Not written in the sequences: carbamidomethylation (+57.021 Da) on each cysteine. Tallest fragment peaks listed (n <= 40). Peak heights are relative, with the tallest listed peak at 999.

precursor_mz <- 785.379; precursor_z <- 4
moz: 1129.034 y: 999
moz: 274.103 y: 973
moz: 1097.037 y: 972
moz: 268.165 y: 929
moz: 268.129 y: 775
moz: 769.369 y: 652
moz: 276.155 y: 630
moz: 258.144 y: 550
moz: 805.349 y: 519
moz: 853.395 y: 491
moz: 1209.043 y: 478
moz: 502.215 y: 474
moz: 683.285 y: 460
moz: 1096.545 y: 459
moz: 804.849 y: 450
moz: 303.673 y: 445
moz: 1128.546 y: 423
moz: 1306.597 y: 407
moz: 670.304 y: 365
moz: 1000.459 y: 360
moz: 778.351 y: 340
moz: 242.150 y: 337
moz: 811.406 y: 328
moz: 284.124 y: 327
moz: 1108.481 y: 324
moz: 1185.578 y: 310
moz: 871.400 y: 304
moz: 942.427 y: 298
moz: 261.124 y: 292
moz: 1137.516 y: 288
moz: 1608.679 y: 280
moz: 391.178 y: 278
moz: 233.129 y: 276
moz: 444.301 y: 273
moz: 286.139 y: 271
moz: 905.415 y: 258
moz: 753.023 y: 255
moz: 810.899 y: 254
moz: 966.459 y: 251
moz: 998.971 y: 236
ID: TGDLDPAVIPYLM[+15.9949]DN[+0.9840]TEDFKTPEDIRR
ID confidence: likely, 70%
Labelled peaks:
moz: 1129.034 y: 999 ion: y18++
moz: 274.103 y: 973 ion: b3
moz: 1097.037 y: 972 ion: ?
moz: 268.165 y: 929 ion: PAV internal
moz: 268.129 y: 775 ion: ?
moz: 769.369 y: 652 ion: b8
moz: 276.155 y: 630 ion: ?
moz: 258.144 y: 550 ion: ?
moz: 805.349 y: 519 ion: ?
moz: 853.395 y: 491 ion: ?
moz: 1209.043 y: 478 ion: ?
moz: 502.215 y: 474 ion: b5
moz: 683.285 y: 460 ion: ?
moz: 1096.545 y: 459 ion: ?
moz: 804.849 y: 450 ion: ?
moz: 303.673 y: 445 ion: ?
moz: 1128.546 y: 423 ion: ?
moz: 1306.597 y: 407 ion: ?
moz: 670.304 y: 365 ion: b7
moz: 1000.459 y: 360 ion: ?
moz: 778.351 y: 340 ion: ?
moz: 242.150 y: 337 ion: ?
moz: 811.406 y: 328 ion: y13++
moz: 284.124 y: 327 ion: DPA internal
moz: 1108.481 y: 324 ion: ?
moz: 1185.578 y: 310 ion: y19++
moz: 871.400 y: 304 ion: ?
moz: 942.427 y: 298 ion: y15++
moz: 261.124 y: 292 ion: ?
moz: 1137.516 y: 288 ion: ?
moz: 1608.679 y: 280 ion: ?
moz: 391.178 y: 278 ion: ?
moz: 233.129 y: 276 ion: ?
moz: 444.301 y: 273 ion: y3
moz: 286.139 y: 271 ion: GDL internal
moz: 905.415 y: 258 ion: ?
moz: 753.023 y: 255 ion: y18+++
moz: 810.899 y: 254 ion: ?
moz: 966.459 y: 251 ion: ?
moz: 998.971 y: 236 ion: y16++

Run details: The sample material stems from Streptococcus mutans serotype C. Conditions of this sample: material: cytoplasmic membrane; medium: Terleckyj defined medium; genotype: wild type. The digest was prepared with trypsin. For these measurements the instrument was Q Exactive HF.